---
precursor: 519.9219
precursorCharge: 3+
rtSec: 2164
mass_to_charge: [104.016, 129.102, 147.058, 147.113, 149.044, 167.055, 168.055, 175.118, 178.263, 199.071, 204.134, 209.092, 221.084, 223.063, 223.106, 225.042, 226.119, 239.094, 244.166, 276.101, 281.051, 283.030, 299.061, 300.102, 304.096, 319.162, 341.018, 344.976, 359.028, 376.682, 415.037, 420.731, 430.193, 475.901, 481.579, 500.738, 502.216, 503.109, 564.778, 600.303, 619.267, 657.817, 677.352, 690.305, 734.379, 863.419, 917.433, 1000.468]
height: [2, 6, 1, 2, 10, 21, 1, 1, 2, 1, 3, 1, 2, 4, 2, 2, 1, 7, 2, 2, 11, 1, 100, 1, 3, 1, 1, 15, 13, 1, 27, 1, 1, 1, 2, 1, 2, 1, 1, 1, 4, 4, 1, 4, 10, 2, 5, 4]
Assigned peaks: y1-H2O (129.102), y1 (147.113), y2 (204.134), b2-H2O (226.119), y3 (319.162), b7-NH3^2 (376.682), b4 (430.193), y14^3 (481.579), y10^2 (500.738), y12^2 (600.303), y6 (619.267), y13^2 (657.817), y7 (690.305), y10 (1000.468)
Interpretation: DKDAKPNVAGNEDGK
Est. probability: 90%
PTMs: none
Calculated mass: 1556.7431 Da
Intensity explained: 12%
Bond coverage: 10 of 14
Measured neutral mass: 1556.744 Da

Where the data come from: Experimental condition: organism: Saccharomyces cerevisiae. Proteins were proteolysed with trypsin. Precursor fragmentation: HCD.